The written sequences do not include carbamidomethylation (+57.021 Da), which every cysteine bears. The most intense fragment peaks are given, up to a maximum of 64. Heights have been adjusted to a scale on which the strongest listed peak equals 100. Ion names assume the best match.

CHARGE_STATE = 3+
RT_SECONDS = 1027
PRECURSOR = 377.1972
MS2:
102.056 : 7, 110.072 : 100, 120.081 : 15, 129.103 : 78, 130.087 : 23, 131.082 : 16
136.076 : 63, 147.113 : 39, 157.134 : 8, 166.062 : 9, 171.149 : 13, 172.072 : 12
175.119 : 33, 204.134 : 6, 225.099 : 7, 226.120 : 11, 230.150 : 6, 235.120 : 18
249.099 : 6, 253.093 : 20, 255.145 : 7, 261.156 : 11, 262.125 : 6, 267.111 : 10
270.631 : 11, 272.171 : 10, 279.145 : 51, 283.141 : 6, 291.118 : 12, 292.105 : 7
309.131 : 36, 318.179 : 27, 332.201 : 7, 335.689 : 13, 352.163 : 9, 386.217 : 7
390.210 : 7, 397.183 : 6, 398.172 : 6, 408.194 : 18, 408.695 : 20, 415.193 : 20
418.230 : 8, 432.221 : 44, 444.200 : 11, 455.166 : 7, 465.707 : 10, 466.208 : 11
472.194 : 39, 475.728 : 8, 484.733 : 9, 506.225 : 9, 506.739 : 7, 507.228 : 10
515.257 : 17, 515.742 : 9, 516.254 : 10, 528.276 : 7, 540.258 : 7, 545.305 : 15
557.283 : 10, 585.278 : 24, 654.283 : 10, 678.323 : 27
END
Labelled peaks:
mz,ion
147.113,y1+ +K
261.156,y2+ +N
131.082,y2++
318.179,y3+ +G
432.221,y4+ +N
545.305,y5+ +L
172.072,b2+ +GN
309.131,b3+ +H
472.194,b4+ +Y
585.278,b5+ +I
129.103,y1-H2O+
130.087,y1-NH3+
415.193,y4-NH3+
528.276,y5-NH3+
291.118,b3-H2O+
292.105,b3-NH3+
455.166,b4-NH3+
444.200,a4+
557.283,a5+
110.072,immonium H
136.076,immonium Y
Putative peptide: GNHYILNGNK 99%
Molecular formula: C49H76N16O15
Monoisotopic mass: 1128.5676 Da
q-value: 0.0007
Observed mass: 1128.570 Da
Order taken from the database: G1-N2

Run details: Sample organism: Homo sapiens. Protease for the digest: trypsin. For these spectra the fragmentation method was HCD.